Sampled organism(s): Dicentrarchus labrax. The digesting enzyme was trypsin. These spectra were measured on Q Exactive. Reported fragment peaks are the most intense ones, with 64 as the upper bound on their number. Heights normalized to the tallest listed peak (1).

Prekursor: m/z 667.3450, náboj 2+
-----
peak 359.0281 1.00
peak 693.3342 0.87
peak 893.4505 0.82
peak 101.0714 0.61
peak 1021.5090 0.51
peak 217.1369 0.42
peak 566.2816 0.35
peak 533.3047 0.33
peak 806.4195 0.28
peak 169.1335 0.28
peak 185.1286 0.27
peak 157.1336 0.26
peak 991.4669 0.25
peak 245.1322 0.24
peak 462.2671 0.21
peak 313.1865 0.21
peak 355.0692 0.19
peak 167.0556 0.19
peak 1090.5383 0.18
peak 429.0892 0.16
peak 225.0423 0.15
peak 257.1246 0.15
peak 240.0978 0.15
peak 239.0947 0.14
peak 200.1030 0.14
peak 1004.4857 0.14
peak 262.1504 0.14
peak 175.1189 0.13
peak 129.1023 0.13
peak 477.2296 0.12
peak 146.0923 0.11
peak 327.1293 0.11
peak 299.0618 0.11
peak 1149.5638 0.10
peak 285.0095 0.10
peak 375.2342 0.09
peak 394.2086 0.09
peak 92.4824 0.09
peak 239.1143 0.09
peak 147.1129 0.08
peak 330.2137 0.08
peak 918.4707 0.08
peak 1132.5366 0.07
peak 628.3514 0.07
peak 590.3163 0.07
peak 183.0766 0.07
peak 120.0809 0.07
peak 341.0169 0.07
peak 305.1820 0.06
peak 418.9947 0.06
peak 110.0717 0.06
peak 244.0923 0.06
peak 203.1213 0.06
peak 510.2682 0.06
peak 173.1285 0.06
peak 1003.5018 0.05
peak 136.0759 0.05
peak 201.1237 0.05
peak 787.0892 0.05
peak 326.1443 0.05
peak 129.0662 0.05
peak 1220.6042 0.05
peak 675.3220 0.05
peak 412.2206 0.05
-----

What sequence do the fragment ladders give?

Converting the precursor at m/z 667.3450 (2+) to neutral mass gives 1332.675 Da.

In the y series, reading runs from the C-terminus and begins at water plus a proton (19.018):
y1 175.1189: +156.1011 = R
y2 262.1504: +87.0315 = S
y3 375.2342: +113.0838 = L/I
y4 462.2671: +87.0329 = S
y5 533.3047: +71.0376 = A
y6 693.3342: +160.0295 = C(+57.02)
y7 806.4195: +113.0853 = L/I
y8 893.4505: +87.0310 = S
y9 1021.5090: +128.0585 = Q
y10 1149.5638: +128.0548 = Q
y11 1220.6042: +71.0404 = A
The last y ion falls 113.08 short of MH+, which corresponds to L/I

b fragments, read from the N-terminus, starting with one proton (1.007):
b2 185.1286: +184.1213 = a gap consistent with A + L/I
b3 313.1865: +128.0579 = Q

The peptide assignment is LAQQSIC[Carbamidomethyl]ASLSR, for which the calculated mass is 1332.682 Da. The ladders do not distinguish L from I.

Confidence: fairly confident
Ions assigned: 101.0714 is immonium Q; 157.1336 is a2; 173.1285 is internal-SI-CO; 175.1189 is y1; 185.1286 is b2; 200.1030 is internal-AQ; 201.1237 is internal-SI; 257.1246 is internal-QQ; 262.1504 is y2; 313.1865 is b3; 375.2342 is y3; 462.2671 is y4; 510.2682 is b5-H2O; 533.3047 is y5; 566.2816 is y10-H2O^2+; 675.3220 is y6-H2O; 693.3342 is y6; 806.4195 is y7; 893.4505 is y8; 1003.5018 is y9-H2O; 1004.4857 is y9-NH3; 1021.5090 is y9; 1132.5366 is y10-NH3; 1149.5638 is y10; 1220.6042 is y11